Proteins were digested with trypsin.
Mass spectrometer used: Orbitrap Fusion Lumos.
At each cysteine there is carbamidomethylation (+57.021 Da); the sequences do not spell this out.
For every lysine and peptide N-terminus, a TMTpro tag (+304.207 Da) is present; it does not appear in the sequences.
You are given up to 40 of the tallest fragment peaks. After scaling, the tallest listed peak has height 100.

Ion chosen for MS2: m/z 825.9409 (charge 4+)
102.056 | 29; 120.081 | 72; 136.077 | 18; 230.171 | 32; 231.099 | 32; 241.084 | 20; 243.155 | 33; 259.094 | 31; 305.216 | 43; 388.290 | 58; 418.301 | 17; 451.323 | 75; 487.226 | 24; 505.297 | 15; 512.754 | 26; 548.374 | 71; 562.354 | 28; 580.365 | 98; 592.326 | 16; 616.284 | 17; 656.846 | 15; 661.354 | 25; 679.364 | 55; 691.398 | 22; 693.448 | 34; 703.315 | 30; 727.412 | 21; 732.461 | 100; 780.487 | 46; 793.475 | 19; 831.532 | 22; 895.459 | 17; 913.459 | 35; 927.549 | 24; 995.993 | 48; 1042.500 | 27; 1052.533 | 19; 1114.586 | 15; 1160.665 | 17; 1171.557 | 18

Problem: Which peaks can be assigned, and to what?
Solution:
| m/z | ion |
|---|---|
| 102.06 | immonium E |
| 120.08 | immonium F |
| 231.10 | internal EE-CO |
| 241.08 | internal EE-H2O |
| 259.09 | internal EE |
| 305.22 | intact tag |
| 451.32 | y1 |
| 505.30 | b2 |
| 562.35 | y2-H2O |
| 580.37 | y2 |
| 592.33 | b3 |
| 661.35 | b4-H2O |
| 679.36 | b4 |
| 691.40 | internal EEK |
| 693.45 | y3 |
| 780.49 | y4 |
| 895.46 | b6-H2O |
| 913.46 | b6 |
| 927.55 | y5 |
| 995.99 | b12++ |
| 1042.50 | b7 |
| 1052.53 | b13++ |
| 1171.56 | b8 |

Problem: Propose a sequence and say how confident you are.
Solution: AESSFSEEEEEKLQAAFSLEK (prob. 0.99)

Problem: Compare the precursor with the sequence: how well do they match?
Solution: Calc. m/z 825.9380, error +3.5 ppm.

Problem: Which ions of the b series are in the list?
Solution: b2, b3, b4, b6, b7, b8, b12 and b13.

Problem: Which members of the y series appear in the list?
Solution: y1, y2, y3, y4 and y5.

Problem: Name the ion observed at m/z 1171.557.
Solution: The ion observed at m/z 1171.557 is b8. It represents the first 8 residues (AESSFSEE), charge 1+.